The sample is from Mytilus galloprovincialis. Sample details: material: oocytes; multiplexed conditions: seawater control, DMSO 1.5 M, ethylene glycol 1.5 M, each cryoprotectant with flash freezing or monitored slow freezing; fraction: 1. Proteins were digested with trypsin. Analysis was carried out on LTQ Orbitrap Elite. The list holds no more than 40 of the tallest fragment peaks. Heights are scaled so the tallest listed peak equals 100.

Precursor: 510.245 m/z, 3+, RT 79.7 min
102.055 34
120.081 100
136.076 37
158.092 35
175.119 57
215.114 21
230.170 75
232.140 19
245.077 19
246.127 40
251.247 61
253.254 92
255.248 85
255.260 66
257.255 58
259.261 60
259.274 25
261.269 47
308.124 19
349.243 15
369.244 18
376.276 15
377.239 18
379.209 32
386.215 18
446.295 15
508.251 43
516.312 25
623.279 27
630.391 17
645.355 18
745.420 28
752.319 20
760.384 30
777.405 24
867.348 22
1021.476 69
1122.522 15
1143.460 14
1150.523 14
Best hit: [TMT6plex]-RFEDEDEFGR
Match confidence: 99%
Competing matches: none found
Modified residues: a TMT 6/10/11-plex tag on the N-terminus
Molecular formula: C63[13C]4H98N17[15N]O23
Monoisotopic mass: 1527.7157 Da
Intensity explained: 48%
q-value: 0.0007
Protein: Uncharacterized protein (MGAL_10B051910, A0A8B6FEH6)
Residues: 138-147
Order not shown by the fragments: F2-E3
Assigned peaks: {"imm. F": 120.081, "intact tag": 230.170, "b6": 1021.476, "y1": 175.119, "y4": 508.251, "y1-NH3": 158.092, "imm. E": 102.055, "y3": 379.209, "b4-NH3": 760.384, "y5": 623.279, "b2-NH3": 516.312, "b4": 777.405, "y7": 867.348, "y2-NH3": 215.114, "y6": 752.319, "y2": 232.140, "b3-NH3": 645.355, "a7": 1122.522, "y9": 1143.460, "b7": 1150.523}